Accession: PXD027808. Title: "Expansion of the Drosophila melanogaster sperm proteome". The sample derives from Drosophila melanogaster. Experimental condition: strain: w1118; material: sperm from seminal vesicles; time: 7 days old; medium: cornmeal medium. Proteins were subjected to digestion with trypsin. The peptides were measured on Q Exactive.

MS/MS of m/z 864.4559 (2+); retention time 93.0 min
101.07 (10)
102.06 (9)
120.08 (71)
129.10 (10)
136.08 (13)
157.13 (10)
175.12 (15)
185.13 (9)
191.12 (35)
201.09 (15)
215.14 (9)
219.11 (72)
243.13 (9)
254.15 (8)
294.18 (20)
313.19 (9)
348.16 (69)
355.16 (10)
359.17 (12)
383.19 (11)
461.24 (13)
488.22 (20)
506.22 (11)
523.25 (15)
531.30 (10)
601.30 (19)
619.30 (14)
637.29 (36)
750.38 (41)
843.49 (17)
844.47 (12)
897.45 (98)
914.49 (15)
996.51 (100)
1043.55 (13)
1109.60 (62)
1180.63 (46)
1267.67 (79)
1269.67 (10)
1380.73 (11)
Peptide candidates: {"FAELSAIVFLNNDFK": "99%"}
Formula: C82H122N18O23
Calculated monoisotopic mass: 1726.8930 Da
Precursor error: +2.4 ppm
Matched intensity: 82%
Cleavages seen: 11 of 14
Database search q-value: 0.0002
Protein's organism: Drosophila melanogaster
Interpreted peaks: {"y2": 294.18, "y4": 523.25, "y5": 637.29, "y6": 750.38, "y7": 897.45, "y8": 996.51, "y9": 1109.60, "y10": 1180.63, "y11": 1267.67, "b2": 219.11, "b3": 348.16, "b4": 461.24, "b6": 619.30, "y1-H2O": 129.10, "y4-NH3": 506.22, "b6-H2O": 601.30, "a2": 191.12, "internal AI-CO": 157.13, "internal AI": 185.13, "internal AE": 201.09, "internal EL-CO": 215.14, "internal EL": 243.13, "immonium E": 102.06, "immonium F": 120.08}